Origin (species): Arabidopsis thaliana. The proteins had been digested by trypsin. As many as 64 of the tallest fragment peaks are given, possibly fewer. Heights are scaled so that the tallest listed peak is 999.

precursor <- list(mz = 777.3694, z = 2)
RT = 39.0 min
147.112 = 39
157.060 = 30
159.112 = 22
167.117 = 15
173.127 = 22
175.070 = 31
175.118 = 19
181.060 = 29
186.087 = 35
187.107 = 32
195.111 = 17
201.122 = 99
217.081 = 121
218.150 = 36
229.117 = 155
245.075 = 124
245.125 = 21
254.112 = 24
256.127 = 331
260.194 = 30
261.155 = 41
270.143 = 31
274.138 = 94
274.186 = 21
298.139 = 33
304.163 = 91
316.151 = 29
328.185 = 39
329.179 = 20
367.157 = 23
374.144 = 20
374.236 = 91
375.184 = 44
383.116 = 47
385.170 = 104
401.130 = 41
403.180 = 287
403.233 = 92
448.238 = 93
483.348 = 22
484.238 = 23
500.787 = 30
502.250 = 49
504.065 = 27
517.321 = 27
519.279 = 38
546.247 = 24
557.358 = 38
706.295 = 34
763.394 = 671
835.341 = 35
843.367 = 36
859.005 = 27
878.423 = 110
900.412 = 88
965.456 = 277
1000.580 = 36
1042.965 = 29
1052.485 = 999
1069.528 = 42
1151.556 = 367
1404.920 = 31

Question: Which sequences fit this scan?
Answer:
* SSVEVSSDPFATEAK [confident, 99%]

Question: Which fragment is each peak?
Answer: [(147.112, "y1 +K"), (218.150, "y2 +A"), (448.238, "y4 +TE"), (519.279, "y5 +A"), (763.394, "y7 +PF"), (878.423, "y8 +D"), (965.456, "y9 +S"), (1052.485, "y10 +S"), (1151.556, "y11 +V"), (175.070, "b2 +SS"), (274.138, "b3 +V"), (403.180, "b4 +E"), (502.250, "b5 +V"), (201.122, "y2-NH3"), (329.179, "y3-H2O"), (157.060, "b2-H2O"), (256.127, "b3-H2O"), (385.170, "b4-H2O"), (484.238, "b5-H2O"), (375.184, "a4"), (159.112, "internal SV-CO"), (187.107, "internal SV"), (229.117, "internal VE"), (245.125, "internal PF"), (298.139, "internal SVE-H2O"), (316.151, "internal SVE"), (328.185, "internal VEV")]

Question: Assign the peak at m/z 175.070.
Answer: The ion at m/z 175.070 is b2, corresponding to the first 2 residues (SS), charge 1+.

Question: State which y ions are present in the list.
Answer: y1, y2, y4, y5, y7, y8, y9, y10 and y11.

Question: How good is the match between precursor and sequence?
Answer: Calculated m/z: 777.3701; error: -0.9 ppm.

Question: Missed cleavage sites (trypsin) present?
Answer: None.